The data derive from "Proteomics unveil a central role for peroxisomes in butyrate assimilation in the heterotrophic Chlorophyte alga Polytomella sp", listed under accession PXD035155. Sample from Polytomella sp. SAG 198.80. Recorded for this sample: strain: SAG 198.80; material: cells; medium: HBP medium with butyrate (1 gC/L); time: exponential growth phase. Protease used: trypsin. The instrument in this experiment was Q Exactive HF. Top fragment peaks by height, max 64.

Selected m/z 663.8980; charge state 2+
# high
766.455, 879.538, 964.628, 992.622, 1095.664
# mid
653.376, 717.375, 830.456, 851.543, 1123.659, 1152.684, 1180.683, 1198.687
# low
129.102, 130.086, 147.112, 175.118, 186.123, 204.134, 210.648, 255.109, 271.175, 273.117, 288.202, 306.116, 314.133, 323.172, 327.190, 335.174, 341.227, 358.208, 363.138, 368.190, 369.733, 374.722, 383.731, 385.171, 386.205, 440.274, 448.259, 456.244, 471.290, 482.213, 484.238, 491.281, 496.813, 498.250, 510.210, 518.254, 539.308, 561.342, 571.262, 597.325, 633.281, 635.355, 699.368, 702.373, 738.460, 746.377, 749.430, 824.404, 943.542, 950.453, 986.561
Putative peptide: ALRPQSIILMGK
How sure: 99%
Modifications: none
Molecular formula: C59H107N17O15S
Monoisotopic mass: 1325.7853 Da
Mass error: -2.9 ppm
Backbone bonds with an ion: 7 of 11
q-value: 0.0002
Observed mass: 1325.781 Da
Order not fixed by the main ion series: A1-R3, P4-S6
Peaks accounted for:
y_1 +K	147.112
y_2 +G	204.134
y_3 +M	335.174
y_4 +L	448.259
y_5 +I	561.342
y_9	986.561
b_3 +ALR	341.227
b_6 +PQS	653.376
b_6^2	327.190
b_7 +I	766.455
b_7^2	383.731
b_8 +I	879.538
b_8^2	440.274
b_9 +L	992.622
b_9^2	496.813
b_10 +M	1123.659
b_11 +G	1180.683
y_1-18	129.102
y_1-17	130.086
y_2-18	186.123
b_6-18	635.355
b_7-17	749.430
b_7-18^2	374.722
a_7	738.460
a_8	851.543
a_9	964.628
a_10	1095.664
a_11	1152.684